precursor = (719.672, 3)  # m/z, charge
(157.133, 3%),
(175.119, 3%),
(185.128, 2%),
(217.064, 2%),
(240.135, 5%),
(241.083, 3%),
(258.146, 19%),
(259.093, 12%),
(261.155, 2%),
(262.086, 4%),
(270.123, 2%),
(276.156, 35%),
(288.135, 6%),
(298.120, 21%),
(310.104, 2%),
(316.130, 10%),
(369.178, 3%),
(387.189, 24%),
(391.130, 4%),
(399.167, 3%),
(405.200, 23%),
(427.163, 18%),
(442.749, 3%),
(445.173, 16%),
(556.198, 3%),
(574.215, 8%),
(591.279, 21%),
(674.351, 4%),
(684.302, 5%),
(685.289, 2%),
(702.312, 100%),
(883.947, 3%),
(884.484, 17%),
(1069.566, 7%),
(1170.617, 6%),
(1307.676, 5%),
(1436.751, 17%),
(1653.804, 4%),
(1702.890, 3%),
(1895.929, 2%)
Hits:
- M(+15.99)NELM(+15.99)AQHTGQPLEQIER 90%
PTMs: oxidation on M1 and oxidation on M5 | Calculated monoisotopic mass: 2155.9990 Da | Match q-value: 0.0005
Labelled peaks:
y7: 884.484
y9: 1069.566
y10: 1170.617
y11: 1307.676
y14: 1653.804
y5: 674.351
b3: 391.130
b2: 262.086
y7++: 442.749
y1: 175.119
y15++: 883.947
y15-CH4SO: 1702.890
y16: 1895.929

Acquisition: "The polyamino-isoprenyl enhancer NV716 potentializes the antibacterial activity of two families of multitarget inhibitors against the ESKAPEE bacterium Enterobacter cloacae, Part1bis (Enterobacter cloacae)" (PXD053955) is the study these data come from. Source organism: Enterobacter cloacae. Cells treated overnight with probe plus NV716 were bead-lysed, clicked to desthiobiotin-PEG3-azide and enriched on streptavidin. Proteins ran briefly into a NuPAGE gel and were trypsin digested. LC-MS/MS ran on a Q Exactive Plus with HCD, label-free quantification. The sample: strain: ATCC 23355; material: cell lysate; extract: streptavidin enrichment of click-labelled proteins. Protein digestion was performed with trypsin. Recorded on Q Exactive Plus. Where isotope peaks gave a fragment's charge, it was converted to its singly charged m/z.